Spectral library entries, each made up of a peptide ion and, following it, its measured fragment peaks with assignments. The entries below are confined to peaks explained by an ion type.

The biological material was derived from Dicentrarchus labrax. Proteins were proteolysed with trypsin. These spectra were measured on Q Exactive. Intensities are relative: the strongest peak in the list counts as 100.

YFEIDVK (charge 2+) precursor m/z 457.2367
72.081:36 [Imm-V]
84.045:3 [Imm-E-H2O]
84.081:7 [Imm-K-NH3]
86.097:18 [Imm-L/I]
88.040:2 [Imm-D]
101.108:1 [Imm-K]
102.055:3 [Imm-E]
120.081:42 [Imm-F]
129.102:13 [y1-H2O]
130.086:5 [y1-NH3]
136.075:100 [Imm-Y]
147.112:20 [y1]
201.123:2 [internal ID-CO]
228.170:3 [y2-H2O]
229.118:2 [internal ID]
246.181:25 [y2]
249.123:3 [internal FE-CO]
277.118:8 [internal FE]
283.143:32 [a2]
311.138:5 [b2]
340.150:7 [internal EID-H2O]
358.159:5 [internal EID]
361.208:5 [y3]
440.181:1 [b3]
474.292:5 [y4]
505.228:3 [internal FEID]
585.323:2 [y5-H2O]
603.333:8 [y5]
750.402:5 [y6]
Reliability: 0.99

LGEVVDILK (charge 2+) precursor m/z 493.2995
72.081:17 [Imm-V]
84.045:3 [Imm-E-H2O]
84.082:6 [Imm-K-NH3]
86.097:100 [Imm-L/I]
102.055:9 [Imm-E]
129.102:5 [y1-H2O]
130.086:3 [y1-NH3]
143.118:7 [a2]
147.112:9 [y1]
171.113:15 [b2]
187.071:5 [internal GE]
201.123:5 [internal EV-CO]
215.102:1 [internal VD]
229.118:4 [internal EV]
260.196:5 [y2]
272.160:3 [a3]
286.140:3 [internal GEV]
300.155:10 [b3]
314.169:2 [internal VVD]
328.187:3 [internal EVV]
373.280:3 [y3]
385.208:1 [internal GEVV]
399.222:2 [b4]
427.256:1 [internal VVDI]
488.307:7 [y4]
587.377:6 [y5]
686.447:3 [y6]
815.481:1 [y7]
872.507:6 [y8]
Reliability: 0.99